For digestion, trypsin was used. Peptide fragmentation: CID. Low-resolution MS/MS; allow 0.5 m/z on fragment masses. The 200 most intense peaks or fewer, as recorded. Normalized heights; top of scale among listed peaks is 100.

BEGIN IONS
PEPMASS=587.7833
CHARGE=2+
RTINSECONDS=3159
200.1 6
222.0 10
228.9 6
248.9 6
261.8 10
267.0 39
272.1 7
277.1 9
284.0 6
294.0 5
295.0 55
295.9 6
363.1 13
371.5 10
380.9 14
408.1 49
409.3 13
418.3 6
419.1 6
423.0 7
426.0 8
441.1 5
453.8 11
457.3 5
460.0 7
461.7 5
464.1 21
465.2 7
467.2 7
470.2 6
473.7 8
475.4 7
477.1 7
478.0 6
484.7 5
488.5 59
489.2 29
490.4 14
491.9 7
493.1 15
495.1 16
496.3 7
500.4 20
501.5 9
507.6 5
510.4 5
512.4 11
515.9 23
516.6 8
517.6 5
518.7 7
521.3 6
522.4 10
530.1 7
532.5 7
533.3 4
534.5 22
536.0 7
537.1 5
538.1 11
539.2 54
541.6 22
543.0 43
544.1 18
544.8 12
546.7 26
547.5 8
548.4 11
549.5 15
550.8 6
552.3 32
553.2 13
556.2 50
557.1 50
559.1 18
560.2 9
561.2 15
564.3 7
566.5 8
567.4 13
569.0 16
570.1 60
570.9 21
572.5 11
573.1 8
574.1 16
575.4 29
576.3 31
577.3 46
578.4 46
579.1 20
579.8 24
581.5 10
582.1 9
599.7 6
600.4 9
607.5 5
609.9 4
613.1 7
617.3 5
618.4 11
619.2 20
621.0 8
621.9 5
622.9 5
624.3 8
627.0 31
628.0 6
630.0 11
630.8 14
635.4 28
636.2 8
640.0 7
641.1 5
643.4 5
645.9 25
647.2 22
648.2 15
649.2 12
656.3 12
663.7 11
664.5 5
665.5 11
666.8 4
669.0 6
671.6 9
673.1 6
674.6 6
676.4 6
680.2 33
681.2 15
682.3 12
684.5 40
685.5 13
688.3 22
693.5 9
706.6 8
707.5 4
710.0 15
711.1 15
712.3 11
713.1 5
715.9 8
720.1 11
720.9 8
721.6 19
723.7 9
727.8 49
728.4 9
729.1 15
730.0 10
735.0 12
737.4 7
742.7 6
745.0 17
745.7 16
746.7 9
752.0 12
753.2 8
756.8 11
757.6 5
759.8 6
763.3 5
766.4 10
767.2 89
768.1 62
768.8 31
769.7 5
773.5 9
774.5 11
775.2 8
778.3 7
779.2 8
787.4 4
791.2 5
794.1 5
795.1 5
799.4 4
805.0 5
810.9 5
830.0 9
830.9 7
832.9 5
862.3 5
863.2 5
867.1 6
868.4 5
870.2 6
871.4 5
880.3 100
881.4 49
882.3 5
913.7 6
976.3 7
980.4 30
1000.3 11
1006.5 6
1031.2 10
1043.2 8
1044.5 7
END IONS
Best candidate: MYLSCLTTSR (99%)
Monoisotopic mass: 1173.5522 Da
Mass error: -0.1 ppm
Measured neutral mass: 1173.552 Da
Peak identities: {"880.3": "y8", "767.2": "y7", "295.0": "b2", "881.4": "y8 isotope", "408.1": "b3", "578.4": "precursor-H2O++", "577.3": "y5", "267.0": "a2", "680.2": "y6", "464.1": "y4", "495.1": "b4", "681.2": "y6 isotope", "409.3": "b3 isotope", "363.1": "y3", "1000.3": "b9", "465.2": "y4 isotope", "477.1": "b4-H2O"}